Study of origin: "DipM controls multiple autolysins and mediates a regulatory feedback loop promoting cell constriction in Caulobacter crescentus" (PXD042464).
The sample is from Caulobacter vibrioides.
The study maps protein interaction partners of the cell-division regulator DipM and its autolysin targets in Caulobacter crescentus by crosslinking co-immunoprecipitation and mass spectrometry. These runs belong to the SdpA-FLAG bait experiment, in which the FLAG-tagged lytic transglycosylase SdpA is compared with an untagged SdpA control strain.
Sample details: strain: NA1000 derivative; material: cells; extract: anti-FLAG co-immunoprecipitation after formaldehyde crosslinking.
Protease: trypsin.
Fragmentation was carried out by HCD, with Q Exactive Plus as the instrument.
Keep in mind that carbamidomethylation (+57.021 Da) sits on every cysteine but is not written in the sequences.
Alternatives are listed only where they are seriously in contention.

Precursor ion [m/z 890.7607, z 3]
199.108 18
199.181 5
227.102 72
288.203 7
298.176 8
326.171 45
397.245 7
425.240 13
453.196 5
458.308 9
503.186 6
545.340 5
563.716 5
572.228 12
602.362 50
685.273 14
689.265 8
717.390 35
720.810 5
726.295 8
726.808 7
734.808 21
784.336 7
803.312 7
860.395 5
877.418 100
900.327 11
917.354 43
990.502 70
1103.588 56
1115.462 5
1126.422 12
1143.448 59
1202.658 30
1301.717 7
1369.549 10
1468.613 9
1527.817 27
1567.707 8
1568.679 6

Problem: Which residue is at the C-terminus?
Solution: Arginine (R)

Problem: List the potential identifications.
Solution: YDSHWNNPEPEVVLLCDGSGLIR
Match probability: 99%
Other contenders: none found

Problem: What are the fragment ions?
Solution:
mz,ion
199.108,internal PE-CO
227.102,internal PE
288.203,y2+
326.171,internal PEV
425.240,internal PEVV
453.196,internal PEPE
458.308,y4+
503.186,b4+
545.340,y5+
563.716,b9-NH3++
572.228,b9++
602.362,y6+
685.273,b11++
689.265,b5+
717.390,y7+
726.295,b12-NH3++
734.808,b12++
784.336,b13++
803.312,b6+
860.395,y8-NH3+
877.418,y8+
900.327,b7-NH3+
917.354,b7+
990.502,y9+
1103.588,y10+
1126.422,b9-NH3+
1143.448,b9+
1202.658,y11+
1301.717,y12+
1369.549,b11+
1468.613,b12+
1527.817,y14+

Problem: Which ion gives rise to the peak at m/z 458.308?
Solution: The identity of the m/z 458.308 peak is y4+: the last 4 residues (GLIR), charge 1+.

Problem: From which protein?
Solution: Fumarylacetoacetate hydrolase family protein (xylX, A0A0H3C4T2), residues 196 to 218.